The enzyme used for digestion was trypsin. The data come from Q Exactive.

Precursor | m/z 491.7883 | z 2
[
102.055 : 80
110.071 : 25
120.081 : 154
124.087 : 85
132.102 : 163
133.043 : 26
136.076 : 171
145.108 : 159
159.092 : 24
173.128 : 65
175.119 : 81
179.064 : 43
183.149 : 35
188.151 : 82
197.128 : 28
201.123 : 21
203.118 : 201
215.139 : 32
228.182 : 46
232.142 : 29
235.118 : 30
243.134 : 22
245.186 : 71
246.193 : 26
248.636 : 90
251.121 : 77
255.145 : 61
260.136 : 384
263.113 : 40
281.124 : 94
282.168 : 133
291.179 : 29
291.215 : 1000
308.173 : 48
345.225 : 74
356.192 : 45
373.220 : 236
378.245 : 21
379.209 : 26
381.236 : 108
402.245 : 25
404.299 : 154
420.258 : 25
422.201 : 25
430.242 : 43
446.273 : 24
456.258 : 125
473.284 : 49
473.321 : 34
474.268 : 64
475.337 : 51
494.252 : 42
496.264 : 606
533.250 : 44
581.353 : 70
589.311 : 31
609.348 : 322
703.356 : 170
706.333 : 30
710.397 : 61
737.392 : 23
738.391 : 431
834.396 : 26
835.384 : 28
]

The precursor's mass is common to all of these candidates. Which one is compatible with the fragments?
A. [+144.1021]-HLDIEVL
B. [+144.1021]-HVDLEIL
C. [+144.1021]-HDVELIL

(B)
Matched b and y ions stand at 2 for A, 7 for B and 5 for C.

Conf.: 0.98
Explained peaks:
132.102,y1
245.186,y2
282.168,b1
381.236,b2
496.264,b3
609.348,b4
738.391,b5
581.353,a4
710.397,a5
102.055,immonium E
110.071,immonium H
145.108,tag ion